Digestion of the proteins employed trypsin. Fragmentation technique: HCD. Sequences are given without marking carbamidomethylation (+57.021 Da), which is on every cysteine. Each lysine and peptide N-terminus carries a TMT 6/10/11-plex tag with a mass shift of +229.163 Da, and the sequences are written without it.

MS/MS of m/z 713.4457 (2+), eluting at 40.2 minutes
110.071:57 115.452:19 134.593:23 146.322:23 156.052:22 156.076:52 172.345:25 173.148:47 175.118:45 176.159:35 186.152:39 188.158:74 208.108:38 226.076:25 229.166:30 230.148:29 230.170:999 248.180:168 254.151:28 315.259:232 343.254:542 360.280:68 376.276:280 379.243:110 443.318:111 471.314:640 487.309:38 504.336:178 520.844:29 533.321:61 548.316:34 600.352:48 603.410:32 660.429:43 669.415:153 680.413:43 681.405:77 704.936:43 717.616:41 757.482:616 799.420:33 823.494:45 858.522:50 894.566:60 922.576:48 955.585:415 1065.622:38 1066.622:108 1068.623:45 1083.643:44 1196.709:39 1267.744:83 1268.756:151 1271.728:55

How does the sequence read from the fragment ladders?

Taking the precursor at m/z 713.4457 with its charge of 2+, we get a neutral mass of 1424.877 Da.

From a start of water plus a proton (19.018), the y ions read from the C-terminal end:
y1 376.276: +357.258 = K(+229.16)
y2 504.336: +128.060 = Q
y3 603.410: +99.074 = V
y4 660.429: +57.019 = G
y5 757.482: +97.053 = P
y6 858.522: +101.040 = T
y7 955.585: +97.063 = P
y8 1083.643: +128.058 = Q
Taking the last y ion from MH+ leaves 342.24 = L/I with the terminal +229.16

From the N-terminus, the b series, with one proton (1.007) as its origin:
b1 343.254: +342.247 = L/I with the terminal +229.16
b2 471.314: +128.060 = Q
b4 669.415: +198.101 = a gap that may be P + T (this step gives no order)
b6 823.494: +154.079 = a gap that may be G + P (this step gives no order)
Step from the last b ion to MH+ less water: 584.38 = an open gap

Answer: the peptide is LQPTPGVQK, with calculated mass 1424.876 Da. Caveat: nothing in these steps tells L from I.

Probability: 0.99
Peak identities:
230.170  intact tag
471.314  b2
757.482  y5
343.254  b1
955.585  y7
376.276  y1
315.259  a1
504.336  y2
669.415  b4
443.318  a2
379.243  y5++
1066.622  y8-NH3
533.321  y8-H2O++
858.522  y6
823.494  b6
1083.643  y8
704.936  parent-NH3++
660.429  y4
487.309  y2-NH3
1065.622  y8-H2O
603.410  y3
254.151  internal PGV